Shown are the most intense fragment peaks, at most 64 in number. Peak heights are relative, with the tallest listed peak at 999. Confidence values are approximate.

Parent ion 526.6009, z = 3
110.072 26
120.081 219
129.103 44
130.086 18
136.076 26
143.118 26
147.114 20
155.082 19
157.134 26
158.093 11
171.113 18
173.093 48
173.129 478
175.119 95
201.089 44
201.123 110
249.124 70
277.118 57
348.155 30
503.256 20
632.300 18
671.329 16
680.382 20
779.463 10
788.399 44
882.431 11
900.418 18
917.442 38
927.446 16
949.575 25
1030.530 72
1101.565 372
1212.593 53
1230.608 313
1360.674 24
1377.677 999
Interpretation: SLFEAIEREQAER
How sure: 99%
Calculated monoisotopic mass: 1576.7845 Da
Mass error: -2.3 ppm
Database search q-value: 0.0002
Measured neutral mass: 1576.781 Da
Labelled peaks: 175.119 -> y(1)+, 503.256 -> y(4)+, 632.300 -> y(5)+, 788.399 -> y(6)+, 917.442 -> y(7)+, 1030.530 -> y(8)+, 1101.565 -> y(9)+, 1230.608 -> y(10)+, 1377.677 -> y(11)+, 201.123 -> b(2)+, 158.093 -> y(1)-NH3+, 900.418 -> y(7)-NH3+, 1212.593 -> y(10)-H2O+, 173.129 -> a(2)+, 173.093 -> internal EA-CO, 201.089 -> internal EA, 249.124 -> internal FE-CO, 277.118 -> internal FE, 348.155 -> internal FEA, 120.081 -> immonium F

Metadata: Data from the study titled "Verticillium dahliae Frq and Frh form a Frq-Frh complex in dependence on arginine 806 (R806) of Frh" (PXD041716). Sample: Verticillium dahliae JR2. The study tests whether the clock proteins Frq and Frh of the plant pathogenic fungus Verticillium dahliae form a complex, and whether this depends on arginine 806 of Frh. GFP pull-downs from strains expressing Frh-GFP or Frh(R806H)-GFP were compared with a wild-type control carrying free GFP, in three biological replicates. Conditions of this sample: strain: JR2; material: mycelium; medium: simulated xylem medium; time: 2 days; extract: GFP pull-down eluate. Protease: trypsin. Measurements were performed with Q Exactive HF as the instrument. Processing: isotope clusters collapsed and converted to charge 1; other peaks left as measured.